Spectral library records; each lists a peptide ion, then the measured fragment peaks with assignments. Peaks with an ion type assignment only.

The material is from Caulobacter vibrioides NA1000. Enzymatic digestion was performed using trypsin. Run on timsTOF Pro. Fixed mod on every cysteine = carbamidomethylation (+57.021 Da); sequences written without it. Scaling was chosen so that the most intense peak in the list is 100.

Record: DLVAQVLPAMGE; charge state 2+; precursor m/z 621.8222
BEGIN PEAKS
#1 mz 229.114 | relInt 50 | id b2+
#2 mz 282.178 | relInt 40 | id internal-LPA
#3 mz 299.171 | relInt 34 | id internal-VAQ
#4 mz 300.193 | relInt 24 | id a3+
#5 mz 328.185 | relInt 48 | id b3+
#6 mz 389.141 | relInt 31 | id y4-H2O+
#7 mz 399.217 | relInt 33 | id b4+
#8 mz 504.207 | relInt 54 | id y5+
#9 mz 527.284 | relInt 61 | id b5+
#10 mz 598.353 | relInt 31 | id a6+
#11 mz 608.337 | relInt 29 | id b6-H2O+
#12 mz 617.290 | relInt 27 | id y6+
#13 mz 626.344 | relInt 100 | id b6+
#14 mz 711.432 | relInt 27 | id a7+
#15 mz 722.417 | relInt 32 | id b7-NH3+
#16 mz 739.433 | relInt 73 | id b7+
#17 mz 826.414 | relInt 50 | id y8-H2O+
#18 mz 907.522 | relInt 18 | id b9+
#19 mz 915.458 | relInt 18 | id y9+
END PEAKS
Match confidence: near certain, 99%

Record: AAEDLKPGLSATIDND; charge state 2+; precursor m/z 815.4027
BEGIN PEAKS
#1 mz 272.120 | relInt 17 | id b3+
#2 mz 363.110 | relInt 41 | id y3+
#3 mz 387.145 | relInt 42 | id b4+
#4 mz 459.170 | relInt 14 | id y4-NH3+
#5 mz 476.200 | relInt 16 | id y4+
#6 mz 500.235 | relInt 100 | id b5+
#7 mz 560.213 | relInt 15 | id y5-NH3+
#8 mz 568.799 | relInt 24 | id b12-H2O++
#9 mz 577.246 | relInt 10 | id y5+
#10 mz 628.331 | relInt 36 | id b6+
#11 mz 691.861 | relInt 15 | id b14++
#12 mz 735.310 | relInt 35 | id y7+
#13 mz 895.487 | relInt 57 | id b9+
#14 mz 982.527 | relInt 14 | id b10+
#15 mz 985.455 | relInt 29 | id y10-NH3+
#16 mz 1002.472 | relInt 68 | id y10+
#17 mz 1053.560 | relInt 13 | id b11+
#18 mz 1136.594 | relInt 76 | id b12-H2O+
#19 mz 1154.607 | relInt 82 | id b12+
#20 mz 1250.678 | relInt 34 | id b13-NH3+
END PEAKS
Match confidence: near certain, 99%

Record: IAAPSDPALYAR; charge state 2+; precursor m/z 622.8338
BEGIN PEAKS
#1 mz 256.163 | relInt 3 | id b3+
#2 mz 371.154 | relInt 3 | id internal-APSD
#3 mz 409.219 | relInt 2 | id y3+
#4 mz 522.305 | relInt 3 | id y4+
#5 mz 555.285 | relInt 1 | id b6+
#6 mz 566.288 | relInt 2 | id y11++
#7 mz 581.287 | relInt 2 | id internal-PSDPAL
#8 mz 593.336 | relInt 3 | id y5+
#9 mz 614.331 | relInt 2 | id precursor-NH3++
#10 mz 690.390 | relInt 30 | id y6+
#11 mz 805.418 | relInt 9 | id y7+
#12 mz 892.449 | relInt 11 | id y8+
#13 mz 989.503 | relInt 100 | id y9+
#14 mz 1060.538 | relInt 44 | id y10+
#15 mz 1131.590 | relInt 1 | id y11+
END PEAKS
Match confidence: near certain, 99%

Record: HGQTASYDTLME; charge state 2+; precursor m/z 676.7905
BEGIN PEAKS
#1 mz 215.136 | relInt 2 | id internal-TL
#2 mz 217.081 | relInt 3 | id internal-DT
#3 mz 279.098 | relInt 27 | id y2+
#4 mz 323.145 | relInt 3 | id b3+
#5 mz 366.127 | relInt 4 | id internal-SYD
#6 mz 424.195 | relInt 8 | id b4+
#7 mz 477.214 | relInt 4 | id b5-H2O+
#8 mz 493.229 | relInt 4 | id y4+
#9 mz 495.229 | relInt 19 | id b5+
#10 mz 537.745 | relInt 12 | id b10++
#11 mz 564.247 | relInt 7 | id b6-H2O+
#12 mz 582.260 | relInt 32 | id b6+
#13 mz 727.313 | relInt 8 | id b7-H2O+
#14 mz 745.320 | relInt 8 | id b7+
#15 mz 860.350 | relInt 39 | id b8+
#16 mz 943.388 | relInt 91 | id b9-H2O+
#17 mz 961.398 | relInt 100 | id b9+
#18 mz 1046.490 | relInt 6 | id a10+
#19 mz 1056.472 | relInt 63 | id b10-H2O+
#20 mz 1074.485 | relInt 69 | id b10+
#21 mz 1205.518 | relInt 9 | id b11+
END PEAKS
Match confidence: near certain, 99%

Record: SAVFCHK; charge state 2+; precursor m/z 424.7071
BEGIN PEAKS
#1 mz 284.170 | relInt 34 | id y2+
#2 mz 296.135 | relInt 5 | id y4++
#3 mz 298.093 | relInt 11 | id internal-CH
#4 mz 407.171 | relInt 8 | id internal-VFC
#5 mz 444.206 | relInt 31 | id y3+
#6 mz 445.162 | relInt 21 | id internal-FCH
#7 mz 544.232 | relInt 4 | id internal-VFCH
#8 mz 565.246 | relInt 8 | id b5+
#9 mz 591.268 | relInt 100 | id y4+
#10 mz 690.338 | relInt 42 | id y5+
END PEAKS
Match confidence: very likely, 85%